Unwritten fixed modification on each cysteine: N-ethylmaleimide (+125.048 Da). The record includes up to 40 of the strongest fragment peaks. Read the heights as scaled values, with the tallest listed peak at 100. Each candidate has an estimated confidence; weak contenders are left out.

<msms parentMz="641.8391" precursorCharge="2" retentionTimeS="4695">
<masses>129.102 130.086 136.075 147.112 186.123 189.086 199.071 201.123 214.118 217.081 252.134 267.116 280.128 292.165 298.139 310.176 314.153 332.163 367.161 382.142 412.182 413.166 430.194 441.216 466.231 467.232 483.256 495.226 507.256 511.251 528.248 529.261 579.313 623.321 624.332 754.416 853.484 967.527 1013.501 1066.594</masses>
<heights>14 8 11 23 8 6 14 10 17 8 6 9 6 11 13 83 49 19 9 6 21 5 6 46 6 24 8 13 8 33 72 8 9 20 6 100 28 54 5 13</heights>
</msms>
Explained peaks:
- 129.102: y1-H2O
- 130.086: y1-NH3
- 136.075: immonium Y
- 147.112: y1
- 186.123: internal VN-CO
- 189.086: a2
- 199.071: b2-H2O
- 201.123: internal IS
- 214.118: internal VN
- 217.081: b2
- 292.165: y2-H2O
- 298.139: b3-H2O
- 310.176: y2
- 314.153: internal ISM-H2O
- 332.163: internal ISM
- 382.142: internal SMY
- 412.182: b4-H2O
- 413.166: b4-NH3
- 430.194: b4
- 441.216: y3
- 495.226: internal ISMY
- 511.251: b5-H2O
- 528.248: y4
- 529.261: b5
- 623.321: y5-H2O
- 624.332: b6-H2O
- 754.416: y6
- 853.484: y7
- 967.527: y8
- 1066.594: y9
Ranked matches:
1. ESVNVIISMYK, 99%
Formula: C57H95N13O18S
Intensity explained: 89%
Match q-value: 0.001
Precursor neutral mass: 1281.664 Da
Peptide ends: one end was not made by the enzyme
Order not shown by the fragments: E1-S2

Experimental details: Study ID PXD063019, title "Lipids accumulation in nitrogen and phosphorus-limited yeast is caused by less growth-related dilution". The study covers Yarrowia lipolytica and Rhodotorula toruloides. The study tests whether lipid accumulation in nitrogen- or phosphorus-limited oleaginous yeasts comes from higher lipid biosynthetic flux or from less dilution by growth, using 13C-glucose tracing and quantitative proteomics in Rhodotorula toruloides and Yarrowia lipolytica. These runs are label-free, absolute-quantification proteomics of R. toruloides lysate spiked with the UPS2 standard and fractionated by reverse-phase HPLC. The sample: strain: IFO0880; material: cells; method: label-free data-dependent acquisition, Orbitrap Fusion Lumos. Peptides were generated by digestion with trypsin. Fragmentation used: HCD.